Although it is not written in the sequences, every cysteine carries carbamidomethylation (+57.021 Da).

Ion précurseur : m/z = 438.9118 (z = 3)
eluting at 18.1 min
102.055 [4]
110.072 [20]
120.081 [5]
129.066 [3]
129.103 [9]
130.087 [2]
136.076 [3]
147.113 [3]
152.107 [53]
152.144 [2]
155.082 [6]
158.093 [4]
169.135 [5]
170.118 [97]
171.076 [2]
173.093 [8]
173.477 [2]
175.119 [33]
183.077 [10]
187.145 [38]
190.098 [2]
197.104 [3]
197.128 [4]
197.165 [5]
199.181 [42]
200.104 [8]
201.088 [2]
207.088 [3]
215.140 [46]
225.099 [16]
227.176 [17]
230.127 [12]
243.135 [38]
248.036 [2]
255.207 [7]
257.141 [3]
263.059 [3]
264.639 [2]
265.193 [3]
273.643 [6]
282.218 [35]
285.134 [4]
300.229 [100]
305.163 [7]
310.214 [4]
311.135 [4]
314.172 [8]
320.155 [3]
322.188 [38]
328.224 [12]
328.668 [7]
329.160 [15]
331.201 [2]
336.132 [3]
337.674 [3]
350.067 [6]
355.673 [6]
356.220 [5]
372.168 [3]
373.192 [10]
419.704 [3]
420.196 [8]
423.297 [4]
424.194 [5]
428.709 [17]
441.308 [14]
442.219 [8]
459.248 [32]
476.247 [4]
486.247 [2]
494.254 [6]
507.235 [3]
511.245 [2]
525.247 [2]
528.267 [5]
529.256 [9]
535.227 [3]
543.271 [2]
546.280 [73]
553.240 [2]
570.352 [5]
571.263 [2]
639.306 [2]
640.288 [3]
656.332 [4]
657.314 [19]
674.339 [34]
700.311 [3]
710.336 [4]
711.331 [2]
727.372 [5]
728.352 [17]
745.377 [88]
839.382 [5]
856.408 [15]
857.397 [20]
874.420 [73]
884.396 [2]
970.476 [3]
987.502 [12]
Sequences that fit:
  K[+86.0368]LLEAQSHFR [90%]
PTMs: hydroxyisobutyrylation on K1
Precursor mass error: +3.3 ppm
Bonds covered: 8 of 9
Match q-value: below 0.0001
Neutral mass: 1313.714 Da
Order not fixed by the main ion series: K1-L2
Peak labels: 102.055 Imm-E, 110.072 Imm-H, 120.081 Imm-F, 158.093 y1-NH3, 173.093 internal EA-CO, 175.119 y1, 183.077 internal EA-H2O, 187.145 a1, 197.104 internal SH-CO, 199.181 internal LL-CO, 200.104 internal AQ, 201.088 internal EA, 207.088 internal SH-H2O, 215.140 internal LE-CO, 225.099 internal SH, 227.176 internal LL, 230.127 y3^2, 243.135 internal LE, 257.141 internal HF-CO, 264.639 y4-H2O^2, 273.643 y4^2, 285.134 internal HF, 300.229 a2, 305.163 y2-NH3, 310.214 b2-H2O, 314.172 internal LEA, 322.188 y2, 328.224 b2, 328.668 y5-H2O^2, 329.160 y5-NH3^2, 337.674 y5^2, 356.220 internal LLE, 372.168 internal SHF, 373.192 y6^2, 423.297 b3-H2O, 424.194 internal AQSH, 428.709 y7-H2O^2, 441.308 b3, 442.219 y3-NH3, 459.248 y3, 494.254 y8^2, 528.267 y4-H2O, 529.256 y4-NH3, 546.280 y4, 570.352 b4, 656.332 y5-H2O, 657.314 y5-NH3, 674.339 y5, 727.372 y6-H2O, 728.352 y6-NH3, 745.377 y6, 856.408 y7-H2O, 857.397 y7-NH3, 874.420 y7, 970.476 y8-NH3, 987.502 y8

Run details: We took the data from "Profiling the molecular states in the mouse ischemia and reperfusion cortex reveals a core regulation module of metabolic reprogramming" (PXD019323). The sample analysed here came from Mus musculus. The peptides come from proteins digested with trypsin. Acquired on Q Exactive Plus with HCD.